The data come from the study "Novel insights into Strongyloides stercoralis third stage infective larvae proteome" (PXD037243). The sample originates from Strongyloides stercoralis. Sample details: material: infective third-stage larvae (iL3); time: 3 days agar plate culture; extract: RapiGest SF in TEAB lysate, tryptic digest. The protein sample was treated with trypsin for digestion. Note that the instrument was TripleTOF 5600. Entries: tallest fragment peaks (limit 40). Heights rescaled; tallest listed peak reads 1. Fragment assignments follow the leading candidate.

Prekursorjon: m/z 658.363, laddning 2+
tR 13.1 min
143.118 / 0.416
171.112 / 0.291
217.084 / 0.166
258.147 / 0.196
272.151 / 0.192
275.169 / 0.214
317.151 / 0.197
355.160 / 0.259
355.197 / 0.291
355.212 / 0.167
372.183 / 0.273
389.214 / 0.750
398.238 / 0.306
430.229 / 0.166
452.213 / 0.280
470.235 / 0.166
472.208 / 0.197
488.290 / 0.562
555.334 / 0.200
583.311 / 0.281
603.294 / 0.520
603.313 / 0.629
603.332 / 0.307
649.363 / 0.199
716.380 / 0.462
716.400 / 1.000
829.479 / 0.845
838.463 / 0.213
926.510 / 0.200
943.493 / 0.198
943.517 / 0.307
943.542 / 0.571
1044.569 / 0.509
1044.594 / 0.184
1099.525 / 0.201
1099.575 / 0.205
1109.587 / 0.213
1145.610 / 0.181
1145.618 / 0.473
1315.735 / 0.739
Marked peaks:
275.17 y2 +QK
389.21 y3 +N
488.29 y4 +V
603.31 y5 +D
716.40 y6 +L
829.48 y7 +L
943.52 y8 +N
1044.57 y9 +T
1145.62 y10 +T
171.11 b2 +GI
258.15 y2-NH3
372.18 y3-NH3
926.51 y8-NH3
355.20 b4-H2O
583.31 b6-NH3
143.12 a2
649.36 precursor-H2O++
430.23 internal-ITTN
Best candidate: GITTNLLDVNQK (firm)
Modifications: none
Calculated mass: 1314.7143 Da
Residues whose order the peaks leave open: G1-I2, Q11-K12